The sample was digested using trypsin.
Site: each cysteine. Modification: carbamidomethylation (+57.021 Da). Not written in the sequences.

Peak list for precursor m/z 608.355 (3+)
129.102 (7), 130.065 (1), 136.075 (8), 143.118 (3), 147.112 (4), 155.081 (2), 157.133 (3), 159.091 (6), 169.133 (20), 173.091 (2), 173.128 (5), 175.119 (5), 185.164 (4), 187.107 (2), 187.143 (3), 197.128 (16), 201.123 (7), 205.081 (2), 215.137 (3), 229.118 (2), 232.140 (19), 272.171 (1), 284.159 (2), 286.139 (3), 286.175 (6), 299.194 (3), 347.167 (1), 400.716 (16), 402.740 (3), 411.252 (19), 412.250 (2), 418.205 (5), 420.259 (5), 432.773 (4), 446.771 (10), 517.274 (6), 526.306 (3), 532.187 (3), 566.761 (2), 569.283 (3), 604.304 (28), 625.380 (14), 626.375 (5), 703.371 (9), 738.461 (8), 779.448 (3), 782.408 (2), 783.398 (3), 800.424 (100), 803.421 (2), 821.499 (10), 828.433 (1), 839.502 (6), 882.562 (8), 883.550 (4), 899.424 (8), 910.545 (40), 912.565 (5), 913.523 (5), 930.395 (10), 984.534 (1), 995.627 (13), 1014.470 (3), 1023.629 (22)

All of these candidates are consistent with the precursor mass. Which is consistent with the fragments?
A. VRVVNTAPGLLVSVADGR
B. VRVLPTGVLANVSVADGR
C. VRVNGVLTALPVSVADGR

Option C: VRVNGVLTALPVSVADGR. For the b and y ions, the match counts are 7 for A, 7 for B and 16 for C.

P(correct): 0.99
What each peak is:
- 175.119: y1
- 232.140: y2
- 347.167: y3
- 418.205: y4
- 517.274: y5
- 604.304: y6
- 703.371: y7
- 800.424: y8
- 400.716: y8(2+)
- 526.306: b5
- 625.380: b6
- 738.461: b7
- 839.502: b8
- 420.259: b8(2+)
- 910.545: b9
- 1023.629: b10
- 782.408: y8-H2O
- 783.398: y8-NH3
- 821.499: b8-H2O
- 411.252: b8-H2O(2+)
- 446.771: b9-H2O(2+)
- 155.081: int(TA-H2O)
- 169.133: int(PV-CO)
- 173.091: int(TA)
- 187.107: int(VS)
- 187.143: int(LT-CO)
- 197.128: int(PV)
- 215.137: int(LT)
- 284.159: int(PVS)
- 286.139: int(VAD)
- 286.175: int(LTA)